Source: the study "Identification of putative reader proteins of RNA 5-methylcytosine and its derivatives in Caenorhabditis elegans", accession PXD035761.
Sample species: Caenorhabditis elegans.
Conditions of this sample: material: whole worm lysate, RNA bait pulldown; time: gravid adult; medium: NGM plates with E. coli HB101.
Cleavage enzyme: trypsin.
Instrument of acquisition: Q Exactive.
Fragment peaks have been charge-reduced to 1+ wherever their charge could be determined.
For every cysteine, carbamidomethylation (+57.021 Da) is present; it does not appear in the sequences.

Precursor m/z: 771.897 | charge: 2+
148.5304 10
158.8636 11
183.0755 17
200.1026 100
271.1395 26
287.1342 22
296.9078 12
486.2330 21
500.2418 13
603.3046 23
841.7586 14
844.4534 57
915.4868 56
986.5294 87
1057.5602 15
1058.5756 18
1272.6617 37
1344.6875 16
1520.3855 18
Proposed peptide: AQASGAAAAAAVNAEAAK
Probability: 90%
Other contenders: none
Modified residues: none
Molecular formula: C63H107N21O24
Matched intensity: 81%
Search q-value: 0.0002
Source protein: WW domain-containing protein (tcer-1, Q95PX7)
Location: 315-332
Species: Caenorhabditis elegans
Measured neutral mass: 1541.779 Da
Order taken from the database: A1-Q2, S4-A6, A10-V12, N13-K18
Peak assignments: 183.0755 [b2-NH3], 200.1026 [b2], 271.1395 [b3], 287.1342 [internal-QAS], 486.2330 [b6], 603.3046 [y6], 844.4534 [y9], 915.4868 [y10], 986.5294 [y11], 1057.5602 [y12], 1272.6617 [y15]